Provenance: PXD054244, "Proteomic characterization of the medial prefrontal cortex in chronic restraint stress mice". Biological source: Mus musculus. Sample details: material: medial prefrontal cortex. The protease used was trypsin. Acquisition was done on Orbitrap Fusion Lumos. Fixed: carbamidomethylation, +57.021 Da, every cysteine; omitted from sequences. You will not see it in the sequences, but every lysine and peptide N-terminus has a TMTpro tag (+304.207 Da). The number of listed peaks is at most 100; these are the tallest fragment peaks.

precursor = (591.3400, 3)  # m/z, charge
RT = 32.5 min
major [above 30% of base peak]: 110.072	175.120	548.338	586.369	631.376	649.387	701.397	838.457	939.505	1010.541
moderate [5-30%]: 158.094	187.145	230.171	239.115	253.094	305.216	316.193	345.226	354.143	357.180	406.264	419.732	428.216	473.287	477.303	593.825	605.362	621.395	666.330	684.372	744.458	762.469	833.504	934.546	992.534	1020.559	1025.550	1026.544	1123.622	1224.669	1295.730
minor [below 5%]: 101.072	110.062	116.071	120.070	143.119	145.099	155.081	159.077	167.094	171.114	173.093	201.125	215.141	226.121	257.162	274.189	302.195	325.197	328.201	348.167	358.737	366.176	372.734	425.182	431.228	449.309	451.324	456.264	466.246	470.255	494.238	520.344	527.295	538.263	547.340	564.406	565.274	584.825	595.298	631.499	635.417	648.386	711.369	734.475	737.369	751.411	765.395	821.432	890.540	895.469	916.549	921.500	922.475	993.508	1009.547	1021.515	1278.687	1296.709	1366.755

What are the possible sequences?
TAATIATHDLQAVR, 99%

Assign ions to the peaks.
649.387 (b_4), 701.397 (y_6), 110.072 (imm H), 586.369 (y_5), 548.338 (b_3), 1010.541 (y_9), 838.457 (y_7), 631.376 (b_4-18), 939.505 (y_8), 175.120 (y_1), 477.303 (b_2), 419.732 (y_7^2), 762.469 (b_5), 406.264 (b_1), 833.504 (b_6), 593.825 (b_9^2), 253.094 (internal HD), 473.287 (y_4), 1123.622 (y_10), 239.115 (internal TH), 1224.669 (y_11), 744.458 (b_5-18), 621.395 (a_4), 345.226 (y_3), 354.143 (internal THD), 158.094 (y_1-17), 684.372 (y_6-17), 992.534 (y_9-18), 428.216 (internal DLQA), 305.216 (intact tag), 187.145 (internal TI-28), 357.180 (internal DLQ), 1366.755 (y_13), 916.549 (b_7-18), 520.344 (a_3), 425.182 (internal ATHD), 470.255 (y_8^2), 257.162 (y_2-17), 734.475 (a_5), 821.432 (y_7-17), 993.508 (y_9-17), 274.189 (y_2), 584.825 (b_9-18^2), 328.201 (y_3-17), 101.072 (imm Q), 215.141 (internal TI), 922.475 (y_8-17), 494.238 (internal HDLQ), 366.176 (internal HDL), 171.114 (internal AV), 921.500 (y_8-18), 449.309 (a_2), 155.081 (internal AT-18), 145.099 (internal AT-28), 1278.687 (y_12-17), 173.093 (internal AT), 143.119 (internal AV-28)

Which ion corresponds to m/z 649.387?
m/z 649.387 is b_4: the first 4 residues (TAAT), charge 1+.

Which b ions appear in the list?
b1, b2, b3, b4, b5, b6 and b9.

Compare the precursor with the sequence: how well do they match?
A theoretical m/z of 591.3377 puts the error at +3.9 ppm.